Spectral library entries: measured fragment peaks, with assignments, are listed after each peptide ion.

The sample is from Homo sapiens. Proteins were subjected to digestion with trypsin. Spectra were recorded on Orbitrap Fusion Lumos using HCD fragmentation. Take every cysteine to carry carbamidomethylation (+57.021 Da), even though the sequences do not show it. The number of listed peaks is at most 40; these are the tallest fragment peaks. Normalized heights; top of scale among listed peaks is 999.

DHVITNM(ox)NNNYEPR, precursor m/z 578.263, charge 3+
143.988 (35) 145.889 (32) 149.045 (78) 152.180 (31) 175.120 (46)[y(1)] 178.427 (423) 212.417 (36) 221.084 (214)
222.084 (157) 222.873 (37) 239.095 (90) 242.698 (40) 253.093 (100)[b(2)] 272.172 (180)[y(2)] 281.051 (80) 299.062 (114)
352.160 (97)[b(3)] 355.070 (659) 356.071 (999) 357.069 (182) 401.214 (69)[y(3)] 416.038 (141) 465.246 (63)[b(4)] 490.057 (70)
505.723 (52) 508.789 (47) 539.570 (45) 545.583 (57) 552.942 (41) 564.279 (135)[y(4)] 572.585 (87)[prec-NH3+++] 606.763 (47)
678.321 (83)[y(5)] 680.344 (56) 792.365 (50)[y(6)] 1180.999 (47)
Match confidence: confident

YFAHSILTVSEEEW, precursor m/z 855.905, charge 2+
156.142 (49) 159.092 (86)[imm. W] 178.427 (999) 188.071 (144) 205.097 (213)[y(1)] 259.093 (110) 266.213 (55) 272.282 (49)
316.130 (192)[y(2)-H2O] 334.140 (73)[y(2)] 344.182 (53) 427.161 (57) 475.168 (82)[int(SEEE)] 478.553 (48) 508.275 (53) 522.232 (91)
534.557 (55) 540.243 (72) 600.628 (56) 691.357 (65)[a(6)] 719.350 (75)[b(6)] 832.436 (107)[b(7)] 838.370 (182) 842.053 (57)
915.474 (120)[b(8)-H2O] 1014.542 (193)[b(9)-H2O] 1032.545 (113)[b(9)] 1100.486 (69) 1101.567 (67)[b(10)-H2O] 1102.578 (76)[b(10)-H2O iso1] 1119.584 (104)[b(10)] 1169.520 (97)
1203.041 (65) 1230.613 (87)[b(11)-H2O] 1241.602 (58) 1248.634 (66)[b(11)] 1377.677 (160)[b(12)] 1411.677 (72) 1506.711 (130)[b(13)] 1507.720 (131)[b(13) iso1]
Match confidence: confident

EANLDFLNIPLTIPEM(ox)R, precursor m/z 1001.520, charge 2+
178.428 (277) 228.134 (32)[int(NL)] 297.119 (63)[b(3)-H2O] 315.130 (53)[b(3)] 322.154 (36)[y(2)] 343.161 (34)[int(NLD)] 484.251 (73)[y(4)-CH4SO] 525.230 (44)[b(5)-H2O]
543.240 (34)[b(5)] 548.250 (603)[y(4)] 603.313 (28) 661.333 (50)[y(5)] 672.298 (55)[b(6)-H2O] 673.287 (37)[b(6)-NH3] 690.309 (69)[b(6)] 762.380 (59)[y(6)]
786.370 (49)[b(7)-NH3] 803.394 (62)[b(7)] 900.414 (82)[b(8)-NH3] 908.520 (264)[y(8)-CH4SO] 917.437 (107)[b(8)] 972.518 (999)[y(8)] 1012.510 (85)[b(9)-H2O] 1013.500 (129)[b(9)-NH3]
1021.601 (28)[y(9)-CH4SO] 1030.520 (260)[b(9)] 1085.601 (127)[y(9)] 1135.646 (82)[y(10)-CH4SO] 1151.549 (59) 1199.644 (283)[y(10)] 1248.735 (47)[y(11)-CH4SO] 1312.727 (107)[y(11)]
1395.790 (25)[y(12)-CH4SO] 1436.778 (33)[b(13)-H2O] 1437.776 (41)[b(13)-H2O iso1] 1454.773 (26) 1459.795 (88)[y(12)] 1510.833 (32)[y(13)-CH4SO] 1574.817 (60)[y(13)] 1575.824 (75)[y(13) iso1]
Match confidence: confident